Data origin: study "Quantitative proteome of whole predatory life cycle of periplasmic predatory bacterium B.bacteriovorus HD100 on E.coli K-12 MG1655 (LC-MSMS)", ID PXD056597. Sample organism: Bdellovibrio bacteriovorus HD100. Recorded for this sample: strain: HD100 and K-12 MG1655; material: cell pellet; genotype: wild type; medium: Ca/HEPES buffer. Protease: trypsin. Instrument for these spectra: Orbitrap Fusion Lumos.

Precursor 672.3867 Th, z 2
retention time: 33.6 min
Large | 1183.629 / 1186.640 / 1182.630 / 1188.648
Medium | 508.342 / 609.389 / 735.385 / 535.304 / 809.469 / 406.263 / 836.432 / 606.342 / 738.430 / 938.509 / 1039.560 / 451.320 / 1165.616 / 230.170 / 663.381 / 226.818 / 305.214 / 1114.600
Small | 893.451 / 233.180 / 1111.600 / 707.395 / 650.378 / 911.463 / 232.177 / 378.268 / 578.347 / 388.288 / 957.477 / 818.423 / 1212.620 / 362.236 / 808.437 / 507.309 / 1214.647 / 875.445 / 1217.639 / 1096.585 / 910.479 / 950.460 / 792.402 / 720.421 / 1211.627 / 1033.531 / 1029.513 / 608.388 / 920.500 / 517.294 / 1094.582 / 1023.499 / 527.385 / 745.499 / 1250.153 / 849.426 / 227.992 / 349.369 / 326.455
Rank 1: [TMTpro]-TEAETGK[TMTpro] [0.99]
Calculated mass: 1342.7589 Da; Matched intensity: 37%; Cleavages seen: 6 of 6; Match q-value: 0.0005; From protein: DNA gyrase subunit B (gyrB, Q6MRR8); Protein positions: 655-661; Taxon: Bdellovibrio bacteriovorus; Order not shown by the fragments: none
Marked peaks:
508.342: y2
609.389: y3
735.385: b4
535.304: b2
809.469: y5
406.263: b1
836.432: b5
606.342: b3
738.430: y4
938.509: y6
451.320: y1
663.381: prec-H2O²⁺
305.214: intact tag
893.451: b6
378.268: a1
578.347: a3
818.423: b5-H2O
808.437: a5
507.309: a2
875.445: b6-H2O
720.421: y4-H2O
920.500: y6-H2O
517.294: b2-H2O